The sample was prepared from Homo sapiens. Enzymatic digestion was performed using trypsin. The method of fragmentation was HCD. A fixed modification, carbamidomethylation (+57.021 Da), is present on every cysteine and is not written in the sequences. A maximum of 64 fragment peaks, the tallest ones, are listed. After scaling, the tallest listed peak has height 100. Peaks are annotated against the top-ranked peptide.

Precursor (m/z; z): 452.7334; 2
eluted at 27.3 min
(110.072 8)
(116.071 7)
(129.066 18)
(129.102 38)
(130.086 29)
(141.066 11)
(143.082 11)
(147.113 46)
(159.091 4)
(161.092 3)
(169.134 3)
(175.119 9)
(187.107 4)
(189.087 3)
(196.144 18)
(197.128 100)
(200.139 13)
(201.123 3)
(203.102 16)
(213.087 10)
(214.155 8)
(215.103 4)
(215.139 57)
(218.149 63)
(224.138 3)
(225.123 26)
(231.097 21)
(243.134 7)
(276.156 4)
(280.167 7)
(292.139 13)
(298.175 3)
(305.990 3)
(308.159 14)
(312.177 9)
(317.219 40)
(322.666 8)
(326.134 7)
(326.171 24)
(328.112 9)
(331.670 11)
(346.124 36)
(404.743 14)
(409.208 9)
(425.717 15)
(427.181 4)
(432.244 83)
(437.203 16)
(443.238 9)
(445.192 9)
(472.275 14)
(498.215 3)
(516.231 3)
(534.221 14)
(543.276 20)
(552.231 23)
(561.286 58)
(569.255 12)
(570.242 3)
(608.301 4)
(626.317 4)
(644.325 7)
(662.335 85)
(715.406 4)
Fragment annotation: 147.113 (y1) | 218.149 (y2) | 317.219 (y3) | 432.244 (y4) | 561.286 (y5) | 662.335 (y6) | 331.670 (y6^2+) | 243.134 (b2) | 129.102 (y1-H2O) | 130.086 (y1-NH3) | 200.139 (y2-H2O) | 201.123 (y2-NH3) | 543.276 (y5-H2O) | 644.325 (y6-H2O) | 322.666 (y6-H2O^2+) | 225.123 (b2-H2O) | 326.171 (b3-H2O) | 570.242 (b5-H2O) | 215.139 (a2) | 187.107 (int(DV-CO)) | 203.102 (int(TE-CO)) | 213.087 (int(TE-H2O)) | 215.103 (int(DV)) | 231.097 (int(TE)) | 328.112 (int(TED-H2O)) | 346.124 (int(TED)) | 445.192 (int(TEDV))
Leading candidate: Q(deam)LTEDVAK
Match probability: 99%
PTMs: deamidation on Q1 | Monoisotopic mass: 903.4549 Da | Mass error: -3.0 ppm | Cleavages seen: 6 of 7 | Species: Homo sapiens | Order taken from the database: Q1-L2